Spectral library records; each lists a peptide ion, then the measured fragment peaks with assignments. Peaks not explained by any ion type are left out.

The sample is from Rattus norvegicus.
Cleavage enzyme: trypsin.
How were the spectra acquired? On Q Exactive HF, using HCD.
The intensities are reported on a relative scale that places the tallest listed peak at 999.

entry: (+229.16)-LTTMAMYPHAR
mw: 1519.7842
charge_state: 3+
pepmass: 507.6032
peaks:
- [104.053, 475, "imm M"]
- [110.072, 712, "imm H"]
- [136.076, 999, "imm Y"]
- [175.119, 381, "y1"]
- [192.112, 72, "y3++"]
- [230.171, 902, "tag ion"]
- [240.638, 206, "y4++"]
- [246.156, 88, "y2"]
- [343.255, 152, "b1"]
- [383.216, 150, "y3"]
- [444.302, 108, "b2"]
- [480.268, 917, "y4"]
- [527.337, 77, "b3-H2O"]
- [545.351, 367, "b3"]
- [643.331, 240, "y5"]
- [676.393, 389, "b4"]
- [747.430, 649, "b5"]
- [774.373, 163, "y6"]
- [845.411, 120, "y7"]
- [878.467, 234, "b6"]
Posterior probability: 0.99

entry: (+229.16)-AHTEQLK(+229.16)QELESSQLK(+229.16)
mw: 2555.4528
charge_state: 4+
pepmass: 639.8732
peaks:
- [101.071, 133, "imm Q"]
- [110.072, 193, "imm H"]
- [230.171, 276, "tag ion"]
- [334.682, 68, "b4++"]
- [376.276, 999, "y1"]
- [398.711, 155, "b5++"]
- [422.925, 78, "b7+++"]
- [438.269, 73, "b2"]
- [465.612, 70, "b8+++"]
- [489.362, 434, "y2"]
- [508.625, 223, "b9+++"]
- [600.394, 94, "y3-NH3"]
- [617.421, 140, "y3"]
- [633.887, 146, "b7++"]
- [668.356, 80, "b4"]
- [704.450, 78, "y4"]
- [762.440, 131, "b9++"]
- [791.481, 131, "y5"]
- [818.976, 86, "b10++"]
- [883.504, 119, "b11++"]
Posterior probability: 0.99